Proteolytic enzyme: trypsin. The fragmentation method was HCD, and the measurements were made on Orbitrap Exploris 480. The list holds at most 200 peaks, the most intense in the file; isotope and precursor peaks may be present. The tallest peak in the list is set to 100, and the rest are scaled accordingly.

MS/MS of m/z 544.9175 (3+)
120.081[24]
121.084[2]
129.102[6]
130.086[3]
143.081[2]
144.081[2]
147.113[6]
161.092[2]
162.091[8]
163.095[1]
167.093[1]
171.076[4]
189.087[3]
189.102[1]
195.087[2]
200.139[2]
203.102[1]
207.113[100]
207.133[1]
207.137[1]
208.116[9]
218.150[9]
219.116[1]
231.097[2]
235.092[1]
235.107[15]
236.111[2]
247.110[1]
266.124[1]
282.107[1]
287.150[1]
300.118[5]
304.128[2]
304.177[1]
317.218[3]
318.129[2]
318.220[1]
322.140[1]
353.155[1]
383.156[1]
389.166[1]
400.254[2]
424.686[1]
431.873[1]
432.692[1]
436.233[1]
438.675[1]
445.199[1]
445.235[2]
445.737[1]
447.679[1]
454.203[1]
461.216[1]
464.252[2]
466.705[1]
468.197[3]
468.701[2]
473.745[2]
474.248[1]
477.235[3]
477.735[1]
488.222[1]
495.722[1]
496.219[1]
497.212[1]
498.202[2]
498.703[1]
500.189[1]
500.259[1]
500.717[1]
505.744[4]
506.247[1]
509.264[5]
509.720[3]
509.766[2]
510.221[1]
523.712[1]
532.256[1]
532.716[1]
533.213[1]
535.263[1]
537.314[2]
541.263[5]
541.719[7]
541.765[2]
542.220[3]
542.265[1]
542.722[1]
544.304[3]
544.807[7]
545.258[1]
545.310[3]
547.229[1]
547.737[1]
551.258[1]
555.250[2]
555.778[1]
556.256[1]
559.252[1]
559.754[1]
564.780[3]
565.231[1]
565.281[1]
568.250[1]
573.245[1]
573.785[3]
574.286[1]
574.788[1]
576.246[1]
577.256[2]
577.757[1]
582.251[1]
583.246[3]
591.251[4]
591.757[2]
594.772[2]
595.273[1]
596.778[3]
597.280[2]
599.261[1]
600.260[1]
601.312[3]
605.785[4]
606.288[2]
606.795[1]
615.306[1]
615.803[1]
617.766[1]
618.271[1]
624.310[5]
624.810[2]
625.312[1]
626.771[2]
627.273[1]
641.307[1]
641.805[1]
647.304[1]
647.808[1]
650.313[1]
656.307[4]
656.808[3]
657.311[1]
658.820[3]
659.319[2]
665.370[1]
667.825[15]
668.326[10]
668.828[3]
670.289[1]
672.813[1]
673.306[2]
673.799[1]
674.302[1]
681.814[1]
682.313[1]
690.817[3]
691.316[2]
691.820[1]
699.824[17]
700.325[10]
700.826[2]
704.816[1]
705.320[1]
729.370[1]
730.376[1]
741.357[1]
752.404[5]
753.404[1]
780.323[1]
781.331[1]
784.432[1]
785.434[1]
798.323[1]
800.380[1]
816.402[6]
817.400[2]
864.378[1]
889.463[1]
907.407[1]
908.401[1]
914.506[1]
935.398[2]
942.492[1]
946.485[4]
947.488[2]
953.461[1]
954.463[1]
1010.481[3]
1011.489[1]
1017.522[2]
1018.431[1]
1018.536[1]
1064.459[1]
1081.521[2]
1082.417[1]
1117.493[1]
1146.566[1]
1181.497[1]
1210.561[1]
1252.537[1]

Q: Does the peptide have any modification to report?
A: Yes, this peptide has oxidation on M12.

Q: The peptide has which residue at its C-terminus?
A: Lysine, i.e. K.

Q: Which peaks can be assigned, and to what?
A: y1 (147.113); y2 (218.150); y3 (317.218); y4 (464.252); y5 (601.312); y6 (729.370); y7 (816.402); y8 (953.461); y8 2+ (477.235); y9 (1010.481); y9 2+ (505.744); y10 (1081.521); y10 2+ (541.263); y11 (1210.561); y11 2+ (605.785); y12 2+ (656.307); y13 2+ (699.824); b2 (235.107); b3 (322.140); y1-H2O (129.102); y1-NH3 (130.086); y2-H2O (200.139); y4-CH4SO (400.254); y5-CH4SO (537.314); y6-CH4SO (665.370); y7-CH4SO (752.404); y8-CH4SO (889.463); y8-CH4SO 2+ (445.235); y9-CH4SO (946.485); y9-CH4SO 2+ (473.745); y10-CH4SO (1017.522); y10-CH4SO 2+ (509.264); y10-H2O 2+ (532.256); y11-CH4SO (1146.566); y11-CH4SO 2+ (573.785); y11-H2O 2+ (596.778); y12-CH4SO 2+ (624.310); y12-H2O 2+ (647.304); y13-CH4SO 2+ (667.825); y13-H2O 2+ (690.817); b3-H2O (304.128); b11-H2O 2+ (576.246); b12-CH4SO (1252.537); a2 (207.113); ST-CO internal (161.092); GH-CO internal (167.093); ST-H2O internal (171.076); ST internal (189.087); GH internal (195.087); TE-CO internal (203.102); M[Oxidation]V-CO internal (219.116); TE internal (231.097); M[Oxidation]V internal (247.110); QH internal (266.124); STE-H2O internal (300.118); STE internal (318.129); HSQ internal (353.155); STEA internal (389.166); SQHM[Oxidation] internal (500.189); imm(F) (120.081); imm(F) isotope (121.084); a2 isotope (208.116); b2 isotope (236.111); y3 isotope (318.220); y8-CH4SO 2+ isotope (445.737); y9-CH4SO 2+ isotope (474.248); y8 2+ isotope (477.735); y9 2+ isotope (506.247); y10-CH4SO 2+ isotope (509.766); y10 2+ isotope (541.765); y10 2+ 2nd isotope (542.265); y11-CH4SO 2+ isotope (574.286); y11-CH4SO 2+ 2nd isotope (574.788); y11-H2O 2+ isotope (597.280); y11 2+ isotope (606.288); y11 2+ 2nd isotope (606.795); y12-CH4SO 2+ isotope (624.810); y12-CH4SO 2+ 2nd isotope (625.312); y12-H2O 2+ isotope (647.808); y12 2+ isotope (656.808); y12 2+ 2nd isotope (657.311); y13-CH4SO 2+ isotope (668.326); y13-CH4SO 2+ 2nd isotope (668.828); y13-H2O 2+ isotope (691.316); y13-H2O 2+ 2nd isotope (691.820); y13 2+ isotope (700.325); y13 2+ 2nd isotope (700.826); y6 isotope (730.376); y7-CH4SO isotope (753.404); y7 isotope (817.400); y9-CH4SO isotope (947.488); y8 isotope (954.463); y9 isotope (1011.489)

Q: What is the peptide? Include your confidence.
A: SFSTEAGHSQHM[Oxidation]VAK
Confidence in the match: 99%

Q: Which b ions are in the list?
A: b2 and b3.

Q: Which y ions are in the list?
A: y1, y2, y3, y4, y5, y6, y7, y8, y9, y10, y11, y12 and y13.